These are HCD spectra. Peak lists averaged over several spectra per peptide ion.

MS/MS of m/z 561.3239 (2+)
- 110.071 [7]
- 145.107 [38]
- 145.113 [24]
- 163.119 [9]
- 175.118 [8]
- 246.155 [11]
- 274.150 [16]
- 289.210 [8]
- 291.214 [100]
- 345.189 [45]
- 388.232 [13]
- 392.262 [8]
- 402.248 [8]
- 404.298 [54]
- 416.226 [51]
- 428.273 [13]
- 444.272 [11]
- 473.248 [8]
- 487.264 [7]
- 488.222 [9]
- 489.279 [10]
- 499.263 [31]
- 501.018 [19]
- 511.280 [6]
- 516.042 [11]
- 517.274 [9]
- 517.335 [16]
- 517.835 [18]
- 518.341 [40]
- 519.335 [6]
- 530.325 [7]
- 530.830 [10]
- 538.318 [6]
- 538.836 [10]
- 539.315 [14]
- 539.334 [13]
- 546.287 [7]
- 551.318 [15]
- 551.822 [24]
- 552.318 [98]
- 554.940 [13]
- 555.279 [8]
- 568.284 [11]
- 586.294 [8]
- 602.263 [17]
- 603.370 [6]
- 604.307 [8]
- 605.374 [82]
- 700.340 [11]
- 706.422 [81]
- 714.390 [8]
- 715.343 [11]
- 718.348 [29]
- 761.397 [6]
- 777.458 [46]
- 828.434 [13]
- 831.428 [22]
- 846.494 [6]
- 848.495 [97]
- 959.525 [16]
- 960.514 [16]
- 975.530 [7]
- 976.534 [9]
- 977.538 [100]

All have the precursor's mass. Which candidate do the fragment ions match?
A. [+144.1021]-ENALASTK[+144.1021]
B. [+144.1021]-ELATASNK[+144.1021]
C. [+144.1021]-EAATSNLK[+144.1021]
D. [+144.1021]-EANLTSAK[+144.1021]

Candidate C. Matched b and y fragment ions: 5 for A, 4 for B, 14 for C and 6 for D.

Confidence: confident, 99%
Annotation:
- 145.11: tag ion
- 246.16: a1
- 274.15: b1
- 291.21: y1
- 345.19: b2
- 388.23: a3
- 404.30: y2
- 416.23: b3
- 489.28: a4
- 499.26: b4-H2O
- 517.27: b4
- 518.34: y3
- 519.34: y3 M+1
- 552.32: precursor-H2O²⁺
- 586.29: b5-H2O
- 604.31: b5
- 605.37: y4
- 700.34: b6-H2O
- 706.42: y5
- 718.35: b6
- 777.46: y6
- 831.43: b7
- 848.50: y7